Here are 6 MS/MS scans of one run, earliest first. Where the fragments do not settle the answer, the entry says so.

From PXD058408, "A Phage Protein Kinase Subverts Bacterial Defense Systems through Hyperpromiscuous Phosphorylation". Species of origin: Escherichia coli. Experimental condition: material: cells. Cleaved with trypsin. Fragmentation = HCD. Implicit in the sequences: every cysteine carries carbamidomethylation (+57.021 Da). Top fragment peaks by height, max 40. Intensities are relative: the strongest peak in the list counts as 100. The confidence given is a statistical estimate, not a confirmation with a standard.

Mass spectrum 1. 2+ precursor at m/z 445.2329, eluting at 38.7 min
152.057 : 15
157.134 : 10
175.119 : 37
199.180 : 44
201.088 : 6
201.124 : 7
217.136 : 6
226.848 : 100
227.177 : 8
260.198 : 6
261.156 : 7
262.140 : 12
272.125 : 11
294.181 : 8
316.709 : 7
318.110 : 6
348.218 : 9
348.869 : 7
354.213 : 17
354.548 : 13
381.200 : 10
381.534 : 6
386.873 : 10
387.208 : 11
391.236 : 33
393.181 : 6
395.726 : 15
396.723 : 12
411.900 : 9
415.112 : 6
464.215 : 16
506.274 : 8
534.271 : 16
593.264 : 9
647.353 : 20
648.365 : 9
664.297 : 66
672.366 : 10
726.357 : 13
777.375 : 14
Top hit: NQLEVMR
Estimated probability: 90%
Not ruled out: none
Ion assignments:
- y1, 175.119
- y4, 534.271
- y5, 647.353
Apparently also in the isolation window: LIAEAMDK [z=2] - b2 227.177, y2 262.140, y3 393.181, y4 464.215, y5 593.264, y6 664.297

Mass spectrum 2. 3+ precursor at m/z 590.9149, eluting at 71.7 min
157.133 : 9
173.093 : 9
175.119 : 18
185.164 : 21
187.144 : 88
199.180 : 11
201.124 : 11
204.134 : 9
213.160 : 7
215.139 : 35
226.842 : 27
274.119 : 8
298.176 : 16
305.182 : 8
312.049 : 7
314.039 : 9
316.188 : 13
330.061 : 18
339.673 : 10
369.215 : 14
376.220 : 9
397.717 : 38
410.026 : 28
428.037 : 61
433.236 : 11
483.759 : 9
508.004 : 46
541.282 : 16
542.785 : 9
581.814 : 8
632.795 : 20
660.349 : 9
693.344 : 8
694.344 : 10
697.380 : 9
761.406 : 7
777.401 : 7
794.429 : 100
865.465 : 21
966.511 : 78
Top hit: unidentified

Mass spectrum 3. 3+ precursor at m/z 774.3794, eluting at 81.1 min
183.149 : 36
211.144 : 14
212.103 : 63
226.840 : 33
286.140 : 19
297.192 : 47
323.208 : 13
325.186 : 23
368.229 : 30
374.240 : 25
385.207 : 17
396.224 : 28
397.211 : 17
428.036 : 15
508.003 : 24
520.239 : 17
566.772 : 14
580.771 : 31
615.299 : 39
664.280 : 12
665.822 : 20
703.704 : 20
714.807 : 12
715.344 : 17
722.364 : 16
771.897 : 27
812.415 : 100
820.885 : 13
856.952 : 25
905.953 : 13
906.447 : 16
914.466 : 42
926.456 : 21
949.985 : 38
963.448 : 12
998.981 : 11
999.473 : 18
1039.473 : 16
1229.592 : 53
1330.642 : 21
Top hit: GGPLADGIVITPS[Phospho]HNPPEDGGIK
Estimated probability: 99%
Not ruled out: none
Ion assignments:
- PL-CO internal, 183.149
- PL internal, 211.144
- b3, 212.103
- DGI internal, 286.140
- a4, 297.192
- b4, 325.186
- a5, 368.229
- y4, 374.240
- DGIV internal, 385.207
- b5, 396.224
- y11-H3PO4²⁺, 566.772
- y12-H3PO4²⁺, 615.299
- y12²⁺, 664.280
- y13-H3PO4²⁺, 665.822
- y13²⁺, 714.807
- y14-H3PO4²⁺, 722.364
- y15-H3PO4²⁺, 771.897
- y8, 812.415
- y15²⁺, 820.885
- y17-H3PO4²⁺, 856.952
- y18-H3PO4²⁺, 914.466
- y9, 926.456
- y19-H3PO4²⁺, 949.985
- y18²⁺, 963.448
- y19²⁺, 998.981
- y12-H3PO4, 1229.592
- y13-H3PO4, 1330.642

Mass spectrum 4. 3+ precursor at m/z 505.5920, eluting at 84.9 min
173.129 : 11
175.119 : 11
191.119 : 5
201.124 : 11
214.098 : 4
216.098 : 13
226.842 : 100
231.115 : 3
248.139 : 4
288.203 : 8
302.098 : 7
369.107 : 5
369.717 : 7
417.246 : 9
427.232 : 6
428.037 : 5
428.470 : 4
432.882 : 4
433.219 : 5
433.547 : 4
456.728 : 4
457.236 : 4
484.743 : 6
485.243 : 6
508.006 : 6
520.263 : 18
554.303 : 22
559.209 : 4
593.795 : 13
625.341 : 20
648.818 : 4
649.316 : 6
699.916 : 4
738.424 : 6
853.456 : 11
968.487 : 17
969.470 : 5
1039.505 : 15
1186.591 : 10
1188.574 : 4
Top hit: LSQFADDLAHELR
Estimated probability: 99%
Not ruled out: none
Ion assignments:
- a2, 173.129
- y1, 175.119
- b2, 201.124
- SQ internal, 216.098
- y2, 288.203
- ADD internal, 302.098
- y6²⁺, 369.717
- y3, 417.246
- y7²⁺, 427.232
- y8²⁺, 484.743
- y8²⁺ iso1, 485.243
- y9²⁺, 520.263
- y4, 554.303
- y10²⁺, 593.795
- y5, 625.341
- y11-H2O²⁺, 648.818
- y11-NH3²⁺, 649.316
- y6, 738.424
- y7, 853.456
- y8, 968.487
- y9, 1039.505
- y10, 1186.591

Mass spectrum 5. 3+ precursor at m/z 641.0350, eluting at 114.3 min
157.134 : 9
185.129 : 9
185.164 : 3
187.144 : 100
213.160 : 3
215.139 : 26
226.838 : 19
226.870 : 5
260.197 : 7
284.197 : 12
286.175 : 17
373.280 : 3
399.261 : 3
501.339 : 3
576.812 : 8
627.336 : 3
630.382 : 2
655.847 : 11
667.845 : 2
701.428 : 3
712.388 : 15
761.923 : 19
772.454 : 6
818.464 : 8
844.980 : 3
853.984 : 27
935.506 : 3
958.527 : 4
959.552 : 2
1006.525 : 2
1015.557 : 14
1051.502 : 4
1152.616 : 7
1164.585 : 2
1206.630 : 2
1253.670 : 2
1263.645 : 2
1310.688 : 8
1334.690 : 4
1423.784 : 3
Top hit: TIAIVIGTHGWAAEQLLK
Estimated probability: 99%
Not ruled out: none
Ion assignments:
- IA-CO internal, 157.134
- IA internal, 185.129
- IV-CO internal, 185.164
- y3²⁺, 187.144
- IV internal, 213.160
- b2, 215.139
- y2, 260.197
- AIV internal, 284.197
- b3, 286.175
- y3, 373.280
- b4, 399.261
- y4, 501.339
- y10²⁺, 576.812
- y11²⁺, 627.336
- y5, 630.382
- y12²⁺, 655.847
- y13²⁺, 712.388
- y14²⁺, 761.923
- y7, 772.454
- y15²⁺, 818.464
- y16-H2O²⁺, 844.980
- y16²⁺, 853.984
- y8, 958.527
- y9, 1015.557
- y10, 1152.616
- y11, 1253.670
- y12, 1310.688

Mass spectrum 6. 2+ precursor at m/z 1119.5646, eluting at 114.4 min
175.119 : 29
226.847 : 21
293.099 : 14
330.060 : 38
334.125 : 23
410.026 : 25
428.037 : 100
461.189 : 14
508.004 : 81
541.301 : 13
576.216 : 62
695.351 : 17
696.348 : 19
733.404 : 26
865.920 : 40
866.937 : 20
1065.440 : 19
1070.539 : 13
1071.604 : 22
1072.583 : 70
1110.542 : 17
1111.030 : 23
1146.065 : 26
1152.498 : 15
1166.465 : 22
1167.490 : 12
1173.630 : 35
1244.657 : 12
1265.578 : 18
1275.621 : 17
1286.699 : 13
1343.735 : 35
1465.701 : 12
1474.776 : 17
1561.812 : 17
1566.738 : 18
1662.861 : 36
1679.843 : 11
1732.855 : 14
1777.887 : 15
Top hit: none found